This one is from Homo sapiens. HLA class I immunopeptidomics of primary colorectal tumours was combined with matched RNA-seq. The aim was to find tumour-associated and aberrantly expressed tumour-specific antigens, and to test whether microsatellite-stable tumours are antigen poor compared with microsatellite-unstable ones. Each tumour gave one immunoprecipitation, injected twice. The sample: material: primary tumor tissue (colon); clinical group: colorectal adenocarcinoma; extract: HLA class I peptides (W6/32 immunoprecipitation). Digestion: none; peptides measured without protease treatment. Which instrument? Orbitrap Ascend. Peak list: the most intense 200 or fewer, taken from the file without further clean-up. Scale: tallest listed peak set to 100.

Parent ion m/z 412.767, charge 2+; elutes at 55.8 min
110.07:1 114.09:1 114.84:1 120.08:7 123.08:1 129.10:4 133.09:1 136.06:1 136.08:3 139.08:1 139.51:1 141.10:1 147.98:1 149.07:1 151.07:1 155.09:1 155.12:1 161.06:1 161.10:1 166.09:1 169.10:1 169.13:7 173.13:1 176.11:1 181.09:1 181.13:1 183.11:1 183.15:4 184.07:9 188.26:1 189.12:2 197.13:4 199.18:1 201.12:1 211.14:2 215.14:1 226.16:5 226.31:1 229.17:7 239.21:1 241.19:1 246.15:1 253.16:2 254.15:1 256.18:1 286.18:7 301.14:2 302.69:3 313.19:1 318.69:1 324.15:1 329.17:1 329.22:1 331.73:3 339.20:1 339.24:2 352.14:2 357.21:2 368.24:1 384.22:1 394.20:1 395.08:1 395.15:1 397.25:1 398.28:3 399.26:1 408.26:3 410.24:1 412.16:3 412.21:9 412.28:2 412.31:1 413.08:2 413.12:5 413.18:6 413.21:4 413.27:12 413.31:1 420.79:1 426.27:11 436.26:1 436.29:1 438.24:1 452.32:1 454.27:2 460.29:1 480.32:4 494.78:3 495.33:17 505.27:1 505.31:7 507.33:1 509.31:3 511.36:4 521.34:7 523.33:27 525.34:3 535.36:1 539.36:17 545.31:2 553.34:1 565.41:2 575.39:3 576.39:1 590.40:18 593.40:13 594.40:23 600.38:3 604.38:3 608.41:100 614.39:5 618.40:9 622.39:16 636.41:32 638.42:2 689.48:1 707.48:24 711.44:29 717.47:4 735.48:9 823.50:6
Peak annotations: 189.12 (y2 +VA), 286.18 (y3 +P), 399.26 (y4 +L), 614.39 (y6 +KS), 711.44 (y7 +P), 211.14 (b2 +LP), 339.24 (b3 +K), 426.27 (b4 +S), 539.36 (b5 +L), 636.41 (b6 +P), 735.48 (b7 +V), 368.24 (b7^2+), 408.26 (b4-H2O), 521.34 (b5-H2O), 618.40 (b6-H2O), 717.47 (b7-H2O), 183.15 (a2), 398.28 (a4), 511.36 (a5), 608.41 (a6), 707.48 (a7), 313.19 (int. PKS), 329.22 (int. KSL), 397.25 (int. SLPV), 523.33 (int. PKSLP), 622.39 (int. PKSLPV)
ID: LPKSLPVA, almost certain
Elemental formula: C39H69N9O10 | Calculated mass: 823.5167 Da | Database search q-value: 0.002 | Order not fixed by the main ion series: none